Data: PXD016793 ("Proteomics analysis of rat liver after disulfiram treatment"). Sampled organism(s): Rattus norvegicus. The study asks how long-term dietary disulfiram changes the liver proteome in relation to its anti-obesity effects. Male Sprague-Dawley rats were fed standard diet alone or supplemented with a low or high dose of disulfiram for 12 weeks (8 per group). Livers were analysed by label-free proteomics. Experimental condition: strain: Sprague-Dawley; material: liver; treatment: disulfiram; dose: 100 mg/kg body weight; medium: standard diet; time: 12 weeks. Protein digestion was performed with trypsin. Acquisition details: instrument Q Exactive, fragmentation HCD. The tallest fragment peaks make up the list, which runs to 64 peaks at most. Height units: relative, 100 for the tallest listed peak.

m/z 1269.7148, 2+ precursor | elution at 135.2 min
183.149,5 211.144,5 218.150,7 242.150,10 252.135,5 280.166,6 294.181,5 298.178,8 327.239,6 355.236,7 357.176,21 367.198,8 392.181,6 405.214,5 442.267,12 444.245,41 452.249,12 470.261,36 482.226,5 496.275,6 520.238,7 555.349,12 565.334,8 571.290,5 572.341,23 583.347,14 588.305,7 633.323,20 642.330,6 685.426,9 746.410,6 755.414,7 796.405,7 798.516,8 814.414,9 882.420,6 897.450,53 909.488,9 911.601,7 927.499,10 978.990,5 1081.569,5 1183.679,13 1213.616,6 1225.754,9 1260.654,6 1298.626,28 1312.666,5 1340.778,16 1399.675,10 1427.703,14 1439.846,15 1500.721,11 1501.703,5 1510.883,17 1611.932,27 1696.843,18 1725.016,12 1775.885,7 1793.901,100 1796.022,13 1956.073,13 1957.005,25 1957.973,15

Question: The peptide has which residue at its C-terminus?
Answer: K, lysine.

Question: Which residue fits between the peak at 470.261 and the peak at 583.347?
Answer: Here the gap is 113.086, a match for leucine or isoleucine (L/I) with its residue mass of 113.084.

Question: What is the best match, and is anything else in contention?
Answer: ATPLSLC(+57.02)ALTAVDQSVLLLKPEAK
Reliability: 0.99
Other candidates: nothing close

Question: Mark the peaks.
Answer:
| m/z | ion |
|---|---|
| 444.245 | y4+ |
| 470.261 | b5+ |
| 1611.932 | y15+ |
| 572.341 | y5+ |
| 1510.883 | y14+ |
| 1340.778 | y12+ |
| 1439.846 | y13+ |
| 583.347 | b6+ |
| 1183.679 | y22++ |
| 1956.073 | y18+ |
| 1725.016 | y16+ |
| 452.249 | b5-H2O+ |
| 555.349 | a6+ |
| 442.267 | a5+ |
| 927.499 | b9+ |
| 242.150 | a3+ |
| 909.488 | b9-H2O+ |
| 685.426 | y6+ |
| 1225.754 | y11+ |
| 814.414 | b8+ |
| 798.516 | y7+ |
| 298.178 | internal PLS |
| 565.334 | b6-H2O+ |
| 911.601 | y8+ |
| 796.405 | b8-H2O+ |
| 218.150 | y2+ |
| 280.166 | internal PLS-H2O |
| 642.330 | internal PLSLC(+57.02)A |
| 183.149 | internal PL-CO |
| 211.144 | internal PL |
| 1081.569 | b11-H2O+ |
| 571.290 | internal PLSLC(+57.02) |
| 252.135 | b3-H2O+ |

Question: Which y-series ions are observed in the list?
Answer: y2, y4, y5, y6, y7, y8, y11, y12, y13, y14, y15, y16, y18 and y22.

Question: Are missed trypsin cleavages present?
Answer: No site was missed.

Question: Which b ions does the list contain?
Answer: b5, b6, b8 and b9.

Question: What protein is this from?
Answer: Alpha-1-macroglobulin (A1m, Q63041), residues 588 to 611 (shared; other genes: 1).